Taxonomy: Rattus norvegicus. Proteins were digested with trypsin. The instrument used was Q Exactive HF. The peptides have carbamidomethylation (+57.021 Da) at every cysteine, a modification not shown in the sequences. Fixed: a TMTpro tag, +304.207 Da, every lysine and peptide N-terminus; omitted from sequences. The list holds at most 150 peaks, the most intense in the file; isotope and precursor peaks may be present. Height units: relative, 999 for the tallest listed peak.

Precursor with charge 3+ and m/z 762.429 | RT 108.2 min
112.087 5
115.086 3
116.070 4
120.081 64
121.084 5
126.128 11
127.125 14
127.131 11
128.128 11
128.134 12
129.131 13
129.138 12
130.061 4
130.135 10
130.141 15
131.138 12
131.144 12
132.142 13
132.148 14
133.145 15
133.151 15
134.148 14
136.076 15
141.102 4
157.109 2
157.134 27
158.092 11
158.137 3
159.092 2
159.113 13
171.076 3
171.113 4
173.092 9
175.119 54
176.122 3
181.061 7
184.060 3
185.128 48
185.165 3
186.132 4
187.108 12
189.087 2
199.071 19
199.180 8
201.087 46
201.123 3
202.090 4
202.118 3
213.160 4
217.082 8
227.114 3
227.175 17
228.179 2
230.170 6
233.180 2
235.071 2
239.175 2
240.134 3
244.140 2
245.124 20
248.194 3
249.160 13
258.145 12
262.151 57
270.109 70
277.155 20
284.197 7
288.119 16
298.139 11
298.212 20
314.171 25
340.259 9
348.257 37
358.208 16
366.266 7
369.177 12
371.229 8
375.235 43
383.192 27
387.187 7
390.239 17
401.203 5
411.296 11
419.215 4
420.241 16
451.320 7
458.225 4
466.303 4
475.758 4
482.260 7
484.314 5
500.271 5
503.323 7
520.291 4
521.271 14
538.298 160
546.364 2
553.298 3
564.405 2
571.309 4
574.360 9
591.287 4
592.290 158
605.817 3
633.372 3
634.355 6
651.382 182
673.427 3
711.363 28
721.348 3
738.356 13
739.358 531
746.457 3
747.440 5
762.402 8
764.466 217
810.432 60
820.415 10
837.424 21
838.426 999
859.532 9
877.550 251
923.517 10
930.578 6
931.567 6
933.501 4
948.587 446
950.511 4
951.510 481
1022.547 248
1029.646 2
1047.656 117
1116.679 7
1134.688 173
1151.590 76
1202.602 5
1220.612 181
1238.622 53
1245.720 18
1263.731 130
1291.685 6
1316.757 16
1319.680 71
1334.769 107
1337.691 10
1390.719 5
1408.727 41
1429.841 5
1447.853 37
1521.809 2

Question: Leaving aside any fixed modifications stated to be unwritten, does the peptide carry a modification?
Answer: None to report.

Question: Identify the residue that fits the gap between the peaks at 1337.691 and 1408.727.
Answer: Gap 71.036: alanine (A), residue mass 71.037.

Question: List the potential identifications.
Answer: DGDFVLAESVAILLYLSR
Confidence: 0.99
Runners-up: n/a

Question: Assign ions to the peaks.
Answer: 112.087: immonium R-NH3 | 120.081: immonium F | 121.084: immonium F isotope | 126.128: tag reporter | 127.125: tag reporter | 127.131: tag reporter | 128.128: tag reporter | 128.134: tag reporter | 129.131: tag reporter | 129.138: tag reporter | 130.135: tag reporter | 130.141: tag reporter | 131.138: tag reporter | 131.144: tag reporter | 132.142: tag reporter | 132.148: tag reporter | 133.145: tag reporter | 133.151: tag reporter | 134.148: tag reporter | 136.076: immonium Y | 157.109: y1-H2O | 157.134: internal-LA-CO | 158.092: y1-NH3 | 158.137: internal-LA-CO isotope | 159.113: internal-SV-CO | 171.113: internal-VA | 173.092: internal-AE-CO | 175.119: y1 | 176.122: y1 isotope | 185.128: internal-LA | 185.165: internal-VL-CO | 186.132: internal-LA isotope | 187.108: internal-SV | 189.087: internal-ES-CO | 199.071: internal-ES-H2O | 199.180: internal-IL-CO | 201.087: internal-AE | 201.123: internal-LS | 202.090: internal-AE isotope | 213.160: internal-VL | 217.082: internal-ES | 227.175: internal-IL | 228.179: internal-IL isotope | 240.134: internal-SVA-H2O | 244.140: y2-H2O | 245.124: y2-NH3 | 249.160: internal-LY-CO | 258.145: internal-SVA | 262.151: y2 | 270.109: internal-AES-H2O | 277.155: internal-LY | 284.197: internal-VLA | 288.119: internal-AES | 298.212: internal-AIL | 314.171: internal-LAE | 340.259: internal-ILL | 358.208: y3-NH3 | 371.229: internal-SVAI | 375.235: y3 | 387.187: internal-AESV | 390.239: internal-LLY | 401.203: internal-LAES | 411.296: internal-AILL | 420.241: b1 | 503.323: internal-ILLY | 520.291: y4-H2O | 521.271: y4-NH3 | 538.298: y4 | 592.290: b3 | 633.372: y5-H2O | 634.355: y5-NH3 | 651.382: y5 | 711.363: a4 | 721.348: b4-H2O | 739.358: b4 | 746.457: y6-H2O | 747.440: y6-NH3 | 764.466: y6 | 810.432: a5 | 820.415: b5-H2O | 838.426: b5 | 859.532: y7-H2O | 877.550: y7 | 923.517: a6 | 930.578: y8-H2O | 931.567: y8-NH3 | 933.501: b6-H2O | 948.587: y8 | 951.510: b6 | 1022.547: b7 | 1029.646: y9-H2O | 1047.656: y9 | 1116.679: y10-H2O | 1134.688: y10 | 1151.590: b8 | 1220.612: b9-H2O | 1238.622: b9 | 1245.720: y11-H2O | 1263.731: y11 | 1316.757: y12-H2O | 1319.680: b10-H2O | 1334.769: y12 | 1337.691: b10 | 1390.719: b11-H2O | 1408.727: b11 | 1429.841: y13-H2O | 1447.853: y13 | 1521.809: b12